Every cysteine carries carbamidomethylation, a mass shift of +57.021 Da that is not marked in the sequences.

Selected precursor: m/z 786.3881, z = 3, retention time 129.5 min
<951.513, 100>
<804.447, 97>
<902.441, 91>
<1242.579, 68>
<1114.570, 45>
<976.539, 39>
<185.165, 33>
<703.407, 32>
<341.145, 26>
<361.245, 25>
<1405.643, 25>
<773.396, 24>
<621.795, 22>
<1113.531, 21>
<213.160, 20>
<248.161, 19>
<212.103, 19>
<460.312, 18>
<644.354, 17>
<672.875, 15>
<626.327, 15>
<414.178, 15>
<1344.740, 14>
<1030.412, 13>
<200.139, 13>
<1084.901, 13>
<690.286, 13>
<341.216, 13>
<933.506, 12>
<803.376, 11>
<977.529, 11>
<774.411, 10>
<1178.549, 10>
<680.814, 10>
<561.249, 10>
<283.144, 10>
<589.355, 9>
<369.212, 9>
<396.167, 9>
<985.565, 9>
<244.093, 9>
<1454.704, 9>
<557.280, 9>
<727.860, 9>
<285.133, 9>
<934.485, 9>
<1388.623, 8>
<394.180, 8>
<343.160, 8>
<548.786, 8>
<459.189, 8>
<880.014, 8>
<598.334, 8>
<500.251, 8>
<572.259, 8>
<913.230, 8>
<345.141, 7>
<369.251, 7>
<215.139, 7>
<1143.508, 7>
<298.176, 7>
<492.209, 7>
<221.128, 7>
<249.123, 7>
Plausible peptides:
- VLEFHFEPNEYFTNEVLTK with an M+1 precursor [90%]
Modified residues: none
Chemical formula: C111H158N24O33
Theoretical neutral mass: 2355.1423 Da
Share of listed intensity explained: 72%
From protein: Nucleosome assembly protein 1-like 1 (NAP1L1, P55209)
Measured neutral mass: 2356.142 Da (M+1 peak)
Labelled peaks:
<951.513, 100> = y8
<804.447, 97> = y7
<902.441, 91> = b7
<1242.579, 68> = b10
<1114.570, 45> = y9
<976.539, 39> = ?
<185.165, 33> = a2
<703.407, 32> = ?
<341.145, 26> = int. EPN
<361.245, 25> = y3
<1405.643, 25> = b11
<773.396, 24> = b6
<621.795, 22> = b10++
<1113.531, 21> = b9
<213.160, 20> = b2
<248.161, 19> = y2
<212.103, 19> = int. PN
<460.312, 18> = y4
<644.354, 17> = ?
<672.875, 15> = ?
<626.327, 15> = b5
<414.178, 15> = int. EFH
<1344.740, 14> = ?
<1030.412, 13> = ?
<200.139, 13> = ?
<1084.901, 13> = ?
<690.286, 13> = ?
<341.216, 13> = ?
<933.506, 12> = y8-H2O
<803.376, 11> = ?
<977.529, 11> = ?
<774.411, 10> = ?
<1178.549, 10> = ?
<680.814, 10> = ?
<561.249, 10> = int. EFHF
<283.144, 10> = ?
<589.355, 9> = y5
<369.212, 9> = ?
<396.167, 9> = int. EFH-H2O
<985.565, 9> = ?
<244.093, 9> = int. NE
<1454.704, 9> = y12
<557.280, 9> = ?
<727.860, 9> = y12++
<285.133, 9> = int. FH
<934.485, 9> = y8-NH3
<1388.623, 8> = b11-NH3
<394.180, 8> = ?
<343.160, 8> = int. NEV
<548.786, 8> = y9-H2O++
<459.189, 8> = ?
<880.014, 8> = ?
<598.334, 8> = a5
<500.251, 8> = b8++
<572.259, 8> = ?
<913.230, 8> = ?
<345.141, 7> = int. TNE
<369.251, 7> = ?
<215.139, 7> = int. LT
<1143.508, 7> = ?
<298.176, 7> = ?
<492.209, 7> = int. FTNE
<221.128, 7> = int. FT-CO
<249.123, 7> = int. FT

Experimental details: The sample was sourced from Homo sapiens. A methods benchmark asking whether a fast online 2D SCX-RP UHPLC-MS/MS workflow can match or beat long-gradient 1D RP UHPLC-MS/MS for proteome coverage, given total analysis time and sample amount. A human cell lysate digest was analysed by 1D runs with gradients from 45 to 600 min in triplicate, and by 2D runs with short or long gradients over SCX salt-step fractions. Conditions of this sample: material: cell lysate tryptic digest; method: 1D RP UHPLC-MS/MS, 180 min gradient. Tandem mass spectra were obtained by HCD.